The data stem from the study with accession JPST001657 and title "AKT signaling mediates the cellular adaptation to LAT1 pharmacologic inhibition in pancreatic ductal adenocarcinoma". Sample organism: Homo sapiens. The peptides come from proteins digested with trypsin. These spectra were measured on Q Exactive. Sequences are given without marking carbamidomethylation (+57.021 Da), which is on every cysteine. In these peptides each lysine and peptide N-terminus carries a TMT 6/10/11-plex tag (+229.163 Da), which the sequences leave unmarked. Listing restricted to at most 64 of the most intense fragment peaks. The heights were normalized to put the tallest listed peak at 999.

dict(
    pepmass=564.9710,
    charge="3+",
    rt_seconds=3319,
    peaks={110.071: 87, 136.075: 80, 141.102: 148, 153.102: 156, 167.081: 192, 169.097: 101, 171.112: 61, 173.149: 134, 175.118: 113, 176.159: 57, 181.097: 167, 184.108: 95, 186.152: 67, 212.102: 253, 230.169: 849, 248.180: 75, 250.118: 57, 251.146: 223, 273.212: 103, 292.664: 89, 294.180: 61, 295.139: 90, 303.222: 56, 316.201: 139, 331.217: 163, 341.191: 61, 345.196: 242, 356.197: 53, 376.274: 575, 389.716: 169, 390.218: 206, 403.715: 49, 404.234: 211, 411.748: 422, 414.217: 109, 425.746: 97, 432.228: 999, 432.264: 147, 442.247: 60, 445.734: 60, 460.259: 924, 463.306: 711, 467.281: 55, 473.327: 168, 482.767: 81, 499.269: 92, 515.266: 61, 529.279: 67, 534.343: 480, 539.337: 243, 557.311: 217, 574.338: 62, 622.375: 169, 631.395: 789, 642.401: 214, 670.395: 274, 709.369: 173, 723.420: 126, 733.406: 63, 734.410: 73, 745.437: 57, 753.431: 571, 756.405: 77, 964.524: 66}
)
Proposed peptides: {"TEPLT[Phospho]PNPASK": "confident"}
Calculated monoisotopic mass: 1691.8901 Da
Share of listed intensity explained: 53%
Cleavages seen: 9 of 10
Neutral mass: 1691.891 Da
Peak identities:
141.102 → internal PA-28
169.097 → internal PA
184.108 → internal PN-28
212.102 → internal PN
230.169 → intact tag
303.222 → a1
316.201 → y4(2+)
331.217 → b1
376.274 → y1
432.264 → a2
442.247 → b2-18
460.259 → b2
463.306 → y2
534.343 → y3
557.311 → b3
631.395 → y4
642.401 → a4
670.395 → b4
745.437 → y5
753.431 → b5-98
964.524 → b7-98